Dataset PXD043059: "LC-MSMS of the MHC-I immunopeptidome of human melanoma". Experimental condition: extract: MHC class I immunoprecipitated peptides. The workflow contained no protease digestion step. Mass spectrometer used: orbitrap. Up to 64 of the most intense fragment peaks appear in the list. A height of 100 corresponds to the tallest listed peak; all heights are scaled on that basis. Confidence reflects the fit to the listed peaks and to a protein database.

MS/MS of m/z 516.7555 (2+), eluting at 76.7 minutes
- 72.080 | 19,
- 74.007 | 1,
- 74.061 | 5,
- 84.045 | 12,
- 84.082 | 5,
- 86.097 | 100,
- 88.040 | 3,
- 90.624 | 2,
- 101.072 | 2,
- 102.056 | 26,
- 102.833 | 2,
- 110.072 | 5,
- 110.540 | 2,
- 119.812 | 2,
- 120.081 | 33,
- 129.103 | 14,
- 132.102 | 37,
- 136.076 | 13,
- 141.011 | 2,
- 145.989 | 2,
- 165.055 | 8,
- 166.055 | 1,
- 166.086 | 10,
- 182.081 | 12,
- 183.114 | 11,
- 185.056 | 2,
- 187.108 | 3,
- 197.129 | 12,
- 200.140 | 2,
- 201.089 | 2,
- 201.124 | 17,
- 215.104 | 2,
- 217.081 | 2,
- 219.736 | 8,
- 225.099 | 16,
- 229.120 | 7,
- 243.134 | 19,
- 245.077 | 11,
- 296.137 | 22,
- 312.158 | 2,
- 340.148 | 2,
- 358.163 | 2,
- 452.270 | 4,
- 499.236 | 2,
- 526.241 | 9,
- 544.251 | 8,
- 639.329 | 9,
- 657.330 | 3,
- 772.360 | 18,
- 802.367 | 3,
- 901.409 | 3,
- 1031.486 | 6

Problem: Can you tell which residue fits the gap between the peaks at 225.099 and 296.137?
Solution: The residue mass of alanine (A) is 71.037, which matches the gap of 71.038.

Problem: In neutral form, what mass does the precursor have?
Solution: 1031.496 Da, obtained as 2 × (m/z − 1.00728).

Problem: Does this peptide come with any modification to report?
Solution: No modifications to list.

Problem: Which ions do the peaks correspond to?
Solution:
132.102,y1+
225.099,b2+
296.137,b3+
544.251,b5+
772.360,b7+
901.409,b8+
243.134,y2-H2O+
358.163,y3-H2O+
526.241,b5-H2O+
639.329,b6-H2O+
201.124,int LD-CO
217.081,int DE-CO
229.120,int LD
245.077,int DE
74.061,Imm-T
84.045,Imm-E-H2O
86.097,Imm-L/I
88.040,Imm-D
102.056,Imm-E
110.072,Imm-H
120.081,Imm-F

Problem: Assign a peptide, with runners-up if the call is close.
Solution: SHAFTLDEL
Confidence in the match: 99%
Not ruled out: none close

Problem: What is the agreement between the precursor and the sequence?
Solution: Compared with the calculated m/z (516.7535), the error amounts to +3.9 ppm.

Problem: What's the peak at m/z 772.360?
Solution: The ion observed at m/z 772.360 is b7+. It represents the first 7 residues (SHAFTLD), charge 1+.

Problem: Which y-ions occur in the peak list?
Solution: y1.